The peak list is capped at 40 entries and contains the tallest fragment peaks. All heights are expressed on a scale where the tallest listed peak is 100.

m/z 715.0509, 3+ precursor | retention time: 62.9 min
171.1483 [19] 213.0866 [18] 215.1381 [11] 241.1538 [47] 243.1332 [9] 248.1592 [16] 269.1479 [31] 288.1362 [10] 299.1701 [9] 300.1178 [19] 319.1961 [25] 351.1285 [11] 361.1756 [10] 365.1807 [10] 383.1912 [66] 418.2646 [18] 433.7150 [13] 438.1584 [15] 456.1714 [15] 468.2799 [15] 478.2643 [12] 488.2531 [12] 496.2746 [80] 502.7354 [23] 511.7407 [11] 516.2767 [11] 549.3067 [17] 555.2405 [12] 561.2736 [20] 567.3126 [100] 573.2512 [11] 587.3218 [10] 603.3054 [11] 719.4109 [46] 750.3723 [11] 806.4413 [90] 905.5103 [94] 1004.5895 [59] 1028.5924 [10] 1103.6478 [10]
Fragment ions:
248.1592,y2+
319.1961,y3+
418.2646,y4+
549.3067,y5+
719.4109,y7+
806.4413,y8+
905.5103,y9+
1103.6478,y11+
269.1479,b2+
383.1912,b3+
496.2746,b4+
567.3126,b5+
365.1807,b3-H2O+
478.2643,b4-H2O+
241.1538,a2+
468.2799,a4+
213.0866,internal PD
299.1701,internal NLA
300.1178,internal PDS
573.2512,internal PDSSSV
Peptide candidates:
- (+26)-EINLAPDSSSVVVSGLMVATK (prob. 0.90)
Mods: an acetaldehyde adduct on the N-terminus
Monoisotopic mass: 2142.1242 Da
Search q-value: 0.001
Neutral mass: 2142.131 Da
Stretches of unproven order: E1-I2, P6-S10, G15-L16, T20-K21

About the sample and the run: Source species: Canis lupus lupus. The sample: material: periodontal ligament stem cells. Proteins were digested with trypsin. Acquisition instrument: Q Exactive.